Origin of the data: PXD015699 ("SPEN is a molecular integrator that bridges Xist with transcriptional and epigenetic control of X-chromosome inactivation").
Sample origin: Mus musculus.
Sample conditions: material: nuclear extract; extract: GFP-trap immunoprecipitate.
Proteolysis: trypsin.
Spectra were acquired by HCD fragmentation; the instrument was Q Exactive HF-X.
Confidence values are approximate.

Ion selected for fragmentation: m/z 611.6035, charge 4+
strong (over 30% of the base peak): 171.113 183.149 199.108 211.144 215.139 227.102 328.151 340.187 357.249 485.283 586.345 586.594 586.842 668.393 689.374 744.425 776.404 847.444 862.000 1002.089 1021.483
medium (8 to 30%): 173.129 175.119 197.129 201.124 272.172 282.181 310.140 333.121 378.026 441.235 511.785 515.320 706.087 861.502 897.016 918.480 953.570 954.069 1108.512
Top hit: TPELPLAPRPLKEGSITQGTPLK
Probability: 0.90
Mods: none
Molecular formula: C110H187N29O33
Error: +0.1 ppm
Explained intensity: 53%
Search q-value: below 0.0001
Protein: Nuclear receptor corepressor 2 (Ncor2, Q9WU42)
Taxon: Mus musculus
Fragment matches:
y3: 357.249
y5: 515.320
y7: 744.425
y16++: 861.502
y17++: 897.016
y18++: 953.570
y19++: 1002.089
y19+++: 668.393
y20+++: 706.087
y22++++: 586.345
b2: 199.108
b3: 328.151
b4: 441.235
b3-H2O: 310.140
a2: 171.113
int. PLA: 282.181
int. PEL: 340.187
y22++++ iso1: 586.594
y22++++ iso2: 586.842
y16++ iso1: 862.000
y18++ iso1: 954.069